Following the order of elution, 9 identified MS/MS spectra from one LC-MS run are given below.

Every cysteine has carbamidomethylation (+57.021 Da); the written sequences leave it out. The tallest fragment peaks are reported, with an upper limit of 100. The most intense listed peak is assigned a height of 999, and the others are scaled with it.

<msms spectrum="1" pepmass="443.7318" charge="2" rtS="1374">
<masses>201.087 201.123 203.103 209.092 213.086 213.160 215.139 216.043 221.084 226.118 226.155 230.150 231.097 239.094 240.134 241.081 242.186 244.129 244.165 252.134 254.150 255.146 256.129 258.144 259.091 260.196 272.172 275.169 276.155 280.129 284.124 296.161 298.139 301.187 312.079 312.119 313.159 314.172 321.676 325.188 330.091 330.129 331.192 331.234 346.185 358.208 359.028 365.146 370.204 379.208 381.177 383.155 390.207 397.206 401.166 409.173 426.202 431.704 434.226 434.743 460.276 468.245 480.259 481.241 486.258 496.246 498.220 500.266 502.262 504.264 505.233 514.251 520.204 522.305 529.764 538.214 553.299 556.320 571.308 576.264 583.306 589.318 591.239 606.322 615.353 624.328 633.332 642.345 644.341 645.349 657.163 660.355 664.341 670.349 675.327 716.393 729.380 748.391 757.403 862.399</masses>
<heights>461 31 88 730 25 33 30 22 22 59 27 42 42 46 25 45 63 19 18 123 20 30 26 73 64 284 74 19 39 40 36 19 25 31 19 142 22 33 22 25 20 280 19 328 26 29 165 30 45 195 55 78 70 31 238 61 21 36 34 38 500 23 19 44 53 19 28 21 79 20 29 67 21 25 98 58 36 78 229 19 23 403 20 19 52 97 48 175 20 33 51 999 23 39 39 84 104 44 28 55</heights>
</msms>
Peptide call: EPAEEALK
Match confidence: 99%
Interpreted peaks: 660.355 y6, 209.092 b2-H2O, 460.276 y4, 201.087 internal AE, 589.318 y5, 331.234 y3, 260.196 y2, 330.129 internal AEE, 401.166 internal AEEA, 571.308 y5-H2O, 379.208 y7(2+), 642.345 y6-H2O, 312.119 internal AEE-H2O, 259.091 internal EE, 242.186 y2-H2O, 409.173 b4-H2O, 538.214 b5-H2O, 370.204 y7-H2O(2+), 241.081 internal EE-H2O, 231.097 internal EE-CO, 280.129 b3-H2O, 314.172 internal EAL, 757.403 y7, 498.220 internal PAEEA, 298.139 b3, 321.676 y6-H2O(2+), 296.161 internal EAL-H2O

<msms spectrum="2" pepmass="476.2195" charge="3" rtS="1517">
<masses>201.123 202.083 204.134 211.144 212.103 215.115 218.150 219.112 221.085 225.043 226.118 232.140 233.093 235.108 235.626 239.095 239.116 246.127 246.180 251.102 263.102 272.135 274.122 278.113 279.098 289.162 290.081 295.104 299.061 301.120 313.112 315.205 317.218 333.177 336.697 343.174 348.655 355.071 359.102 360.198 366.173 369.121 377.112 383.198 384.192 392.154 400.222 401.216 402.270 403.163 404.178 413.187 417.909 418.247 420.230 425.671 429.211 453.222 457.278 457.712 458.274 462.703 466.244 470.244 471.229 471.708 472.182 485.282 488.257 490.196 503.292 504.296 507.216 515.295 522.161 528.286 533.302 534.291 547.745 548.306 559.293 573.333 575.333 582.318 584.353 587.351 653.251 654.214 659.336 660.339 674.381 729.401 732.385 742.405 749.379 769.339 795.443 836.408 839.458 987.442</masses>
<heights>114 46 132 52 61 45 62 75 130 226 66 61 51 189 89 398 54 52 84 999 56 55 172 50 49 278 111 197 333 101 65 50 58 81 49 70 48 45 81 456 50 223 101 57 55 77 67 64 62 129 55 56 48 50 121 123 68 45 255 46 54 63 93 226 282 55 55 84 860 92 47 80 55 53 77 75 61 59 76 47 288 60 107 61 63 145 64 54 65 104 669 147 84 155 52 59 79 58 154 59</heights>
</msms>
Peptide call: ICESYNTAQAGGR
Match confidence: 99%
Interpreted peaks: 488.257 y5, 360.198 y4, 559.293 y6, 471.229 y5-NH3, 289.162 y3, 274.122 b2, 403.163 b3, 660.339 y7, 377.112 internal CES, 490.196 b4, 359.102 internal CES-H2O, 343.174 y4-NH3, 232.140 y2, 472.182 b4-H2O, 272.135 y3-NH3, 246.127 a2, 215.115 y2-NH3

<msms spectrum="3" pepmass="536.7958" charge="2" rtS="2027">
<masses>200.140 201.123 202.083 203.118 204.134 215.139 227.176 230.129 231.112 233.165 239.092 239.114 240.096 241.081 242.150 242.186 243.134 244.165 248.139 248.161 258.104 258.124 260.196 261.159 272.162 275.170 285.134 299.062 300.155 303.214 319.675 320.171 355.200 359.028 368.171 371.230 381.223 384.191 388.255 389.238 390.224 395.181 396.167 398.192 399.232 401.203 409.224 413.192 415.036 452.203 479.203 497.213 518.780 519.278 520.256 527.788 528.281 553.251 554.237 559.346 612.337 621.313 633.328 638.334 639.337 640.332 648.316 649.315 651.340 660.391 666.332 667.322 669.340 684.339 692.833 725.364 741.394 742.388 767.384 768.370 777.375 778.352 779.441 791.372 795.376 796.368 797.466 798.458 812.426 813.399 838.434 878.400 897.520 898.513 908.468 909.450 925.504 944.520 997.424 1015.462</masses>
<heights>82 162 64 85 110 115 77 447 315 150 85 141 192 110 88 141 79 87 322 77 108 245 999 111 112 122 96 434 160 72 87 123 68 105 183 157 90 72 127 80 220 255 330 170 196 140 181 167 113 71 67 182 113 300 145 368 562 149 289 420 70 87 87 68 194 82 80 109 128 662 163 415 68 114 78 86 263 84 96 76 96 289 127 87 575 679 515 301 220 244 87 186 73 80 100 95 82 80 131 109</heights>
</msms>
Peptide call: QFHTGIEIK
Match confidence: 99%
Interpreted peaks: 260.196 y2, 796.368 b7-NH3, 660.391 y6, 795.376 b7-H2O, 528.281 p-NH3(2+), 559.346 y5, 667.322 b6-NH3, 527.788 p-H2O(2+), 396.167 b3-NH3, 248.139 a2, 554.237 b5-NH3, 395.181 b3-H2O, 258.124 b2-H2O, 813.399 b7, 390.224 y7-H2O(2+), 399.232 y7(2+), 497.213 b4-NH3, 398.192 b7-H2O(2+), 413.192 b3, 666.332 b6-H2O, 300.155 internal GIE, 371.230 y3-H2O, 553.251 b5-H2O, 242.186 y2-H2O, 239.114 internal HT, 401.203 internal TGIE, 779.441 y7-H2O, 215.139 internal IE-CO, 684.339 b6, 272.162 internal TGI, 908.468 b8-H2O, 285.134 internal FH, 909.450 b8-NH3, 944.520 y8, 389.238 y3, 243.134 internal IE

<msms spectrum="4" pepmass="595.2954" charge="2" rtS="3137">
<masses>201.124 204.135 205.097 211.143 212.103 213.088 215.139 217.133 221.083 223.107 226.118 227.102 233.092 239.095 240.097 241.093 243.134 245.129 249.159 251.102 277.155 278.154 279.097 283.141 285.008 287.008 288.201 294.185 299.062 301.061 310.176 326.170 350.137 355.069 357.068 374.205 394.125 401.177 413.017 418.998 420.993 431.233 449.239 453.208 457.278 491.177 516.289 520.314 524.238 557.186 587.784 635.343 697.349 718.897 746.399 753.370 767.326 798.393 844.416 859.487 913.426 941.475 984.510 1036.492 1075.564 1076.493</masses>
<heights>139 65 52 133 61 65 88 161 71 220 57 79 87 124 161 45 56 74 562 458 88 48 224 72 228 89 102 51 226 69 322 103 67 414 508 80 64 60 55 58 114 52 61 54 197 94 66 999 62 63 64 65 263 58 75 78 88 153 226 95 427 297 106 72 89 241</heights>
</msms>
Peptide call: IYDYDPLYK
Match confidence: 99%
Interpreted peaks: 520.314 y4, 249.159 a2, 913.426 y7, 310.176 y2, 1076.493 y8, 326.170 internal DPL, 491.177 internal DYDP, 277.155 b2, 767.326 b6, 374.205 internal PLY, 635.343 y5, 394.125 internal DYD, 557.186 internal YDYD

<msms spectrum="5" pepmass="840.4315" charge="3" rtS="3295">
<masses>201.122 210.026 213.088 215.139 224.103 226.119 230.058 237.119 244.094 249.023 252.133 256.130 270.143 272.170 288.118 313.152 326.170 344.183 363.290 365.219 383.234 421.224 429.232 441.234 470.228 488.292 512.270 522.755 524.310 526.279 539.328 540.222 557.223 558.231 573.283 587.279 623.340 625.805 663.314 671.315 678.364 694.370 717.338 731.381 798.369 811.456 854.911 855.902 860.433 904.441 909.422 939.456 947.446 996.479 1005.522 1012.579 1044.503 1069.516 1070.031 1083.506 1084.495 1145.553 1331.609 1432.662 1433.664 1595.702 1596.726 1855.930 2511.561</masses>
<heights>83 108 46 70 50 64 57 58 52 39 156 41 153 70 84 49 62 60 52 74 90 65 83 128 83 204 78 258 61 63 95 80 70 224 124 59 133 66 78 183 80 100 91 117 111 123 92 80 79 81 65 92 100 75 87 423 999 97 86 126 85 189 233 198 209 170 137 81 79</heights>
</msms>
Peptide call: APTIETVVLYTGETPSEQDQGKR
Match confidence: 99%
Interpreted peaks: 1044.503 y9, 522.755 y9(2+), 1331.609 y12, 1433.664 y13 13C, 488.292 y4, 1432.662 y13, 1145.553 y10, 1595.702 y14, 252.133 b3-H2O, 270.143 b3, 441.234 internal PTIE, 573.283 y10(2+), 811.456 b8, 731.381 y6, 798.369 y14(2+), 694.370 b7-H2O, 947.446 y8, 854.911 y15(2+), 383.234 b4, 288.118 internal TGE, 429.232 internal ETVV, 201.122 internal TV, 904.441 y16(2+), 860.433 y7, 512.270 b5, 365.219 b4-H2O, 215.139 internal TI, 326.170 internal TIE-H2O, 344.183 internal TIE, 244.094 internal QD

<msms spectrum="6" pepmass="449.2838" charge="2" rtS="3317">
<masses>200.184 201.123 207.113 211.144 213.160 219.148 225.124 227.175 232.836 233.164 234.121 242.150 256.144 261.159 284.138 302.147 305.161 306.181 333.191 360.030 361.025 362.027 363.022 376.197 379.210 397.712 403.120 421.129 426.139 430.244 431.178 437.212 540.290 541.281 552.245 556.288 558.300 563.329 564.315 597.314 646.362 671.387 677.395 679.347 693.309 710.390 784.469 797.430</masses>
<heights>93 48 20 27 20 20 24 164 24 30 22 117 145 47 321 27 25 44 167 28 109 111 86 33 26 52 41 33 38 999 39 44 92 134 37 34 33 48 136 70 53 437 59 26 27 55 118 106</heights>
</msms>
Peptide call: LILQPWK
Match confidence: 99%
Interpreted peaks: 430.244 y3, 671.387 y5, 284.138 internal PW, 333.191 y2, 227.175 b2, 256.144 internal PW-CO, 541.281 y4-NH3, 784.469 y6, 242.150 internal LQ, 540.290 y4-H2O, 558.300 y4

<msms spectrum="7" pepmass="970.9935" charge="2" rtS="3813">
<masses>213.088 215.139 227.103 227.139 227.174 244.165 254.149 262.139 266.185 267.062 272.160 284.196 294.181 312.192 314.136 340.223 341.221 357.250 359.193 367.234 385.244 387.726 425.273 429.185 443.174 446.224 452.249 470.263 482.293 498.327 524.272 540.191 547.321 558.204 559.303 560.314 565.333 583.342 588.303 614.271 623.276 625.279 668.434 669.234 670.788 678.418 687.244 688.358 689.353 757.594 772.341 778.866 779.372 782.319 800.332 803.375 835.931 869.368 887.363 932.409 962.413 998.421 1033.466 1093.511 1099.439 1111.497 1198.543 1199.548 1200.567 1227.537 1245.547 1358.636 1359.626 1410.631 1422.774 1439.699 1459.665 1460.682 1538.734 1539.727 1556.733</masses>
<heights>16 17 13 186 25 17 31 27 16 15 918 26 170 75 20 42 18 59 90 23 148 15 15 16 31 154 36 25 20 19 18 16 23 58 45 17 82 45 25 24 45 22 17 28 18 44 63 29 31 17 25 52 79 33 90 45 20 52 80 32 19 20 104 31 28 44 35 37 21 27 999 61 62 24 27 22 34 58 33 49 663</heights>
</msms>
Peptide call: SALLPTIPDTEDEISPDK
Match confidence: 99%
Interpreted peaks: 1245.547 y11, 272.160 b3, 1556.733 y14, 294.181 internal LPT-H2O, 446.224 y4, 385.244 b4, 1033.466 y9, 359.193 y3, 565.333 b6-H2O, 779.372 y14(2+) 13C, 312.192 internal LPT, 687.244 internal PDTEDE, 1358.636 y12, 357.250 a4, 558.204 internal PDTED, 778.866 y14(2+), 1539.727 y14-H2O 13C, 623.276 y11(2+), 583.342 b6, 559.303 y5, 803.375 y7, 678.418 b7-H2O, 1459.665 y13, 1538.734 y14-H2O, 932.409 y8, 254.149 b3-H2O, 443.174 internal PDTE, 688.358 y6, 262.139 y2, 1227.537 y11-H2O, 227.174 internal LL, 614.271 y11-H2O(2+), 367.234 b4-H2O, 482.293 b5, 314.136 internal PDT, 524.272 internal PTIPD, 215.139 internal TI, 244.165 a3, 213.088 internal PD, 425.273 internal LLPT

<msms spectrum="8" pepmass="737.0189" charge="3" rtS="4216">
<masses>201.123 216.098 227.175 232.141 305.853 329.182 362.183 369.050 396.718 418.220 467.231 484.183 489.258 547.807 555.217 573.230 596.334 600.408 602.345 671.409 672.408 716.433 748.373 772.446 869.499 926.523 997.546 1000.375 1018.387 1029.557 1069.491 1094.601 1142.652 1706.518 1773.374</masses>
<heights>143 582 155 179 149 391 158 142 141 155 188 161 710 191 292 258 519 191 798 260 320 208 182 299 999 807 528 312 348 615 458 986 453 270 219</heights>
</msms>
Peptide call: EGSGGNAWDSGPPAGPGILAWGR
Match confidence: 99%
Interpreted peaks: 869.499 y8, 1094.601 y11, 926.523 y9, 602.345 y5, 489.258 y4, 997.546 y10, 596.334 y12(2+), 1018.387 b11, 1000.375 b11-H2O, 772.446 y7, 555.217 b7-H2O, 573.230 b7, 547.807 y11(2+), 232.141 y2, 484.183 b6-H2O, 418.220 y3, 227.175 internal IL

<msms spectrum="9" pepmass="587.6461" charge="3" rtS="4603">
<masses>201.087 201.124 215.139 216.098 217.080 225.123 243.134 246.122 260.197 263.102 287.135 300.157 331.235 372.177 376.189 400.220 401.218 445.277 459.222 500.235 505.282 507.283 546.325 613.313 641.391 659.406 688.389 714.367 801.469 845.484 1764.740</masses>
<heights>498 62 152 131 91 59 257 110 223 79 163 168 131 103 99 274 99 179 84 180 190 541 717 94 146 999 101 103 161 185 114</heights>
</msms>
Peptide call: AEIEGLTDSWLTNALK
Match confidence: 99%
Interpreted peaks: 659.406 y6, 546.325 y5, 201.087 b2, 400.220 internal LTNA, 243.134 internal EI, 260.197 y2, 845.484 y7, 500.235 b5, 445.277 y4, 300.157 internal IEG, 287.135 internal TNA, 215.139 internal LT, 216.098 internal TN, 331.235 y3, 714.367 b7, 372.177 internal EIE, 401.218 internal WLT, 613.313 b6, 217.080 internal TD, 225.123 internal EI-H2O

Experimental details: Derived from Homo sapiens. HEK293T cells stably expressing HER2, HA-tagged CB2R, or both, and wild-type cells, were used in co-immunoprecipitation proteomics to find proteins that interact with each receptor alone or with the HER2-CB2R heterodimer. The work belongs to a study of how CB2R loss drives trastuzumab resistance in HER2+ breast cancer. The sample: strain: HEK293T; material: cells; genotype: wild type. Peptides were produced with trypsin as the protease. The fragmentation method was HCD, and the measurements were made on Q Exactive.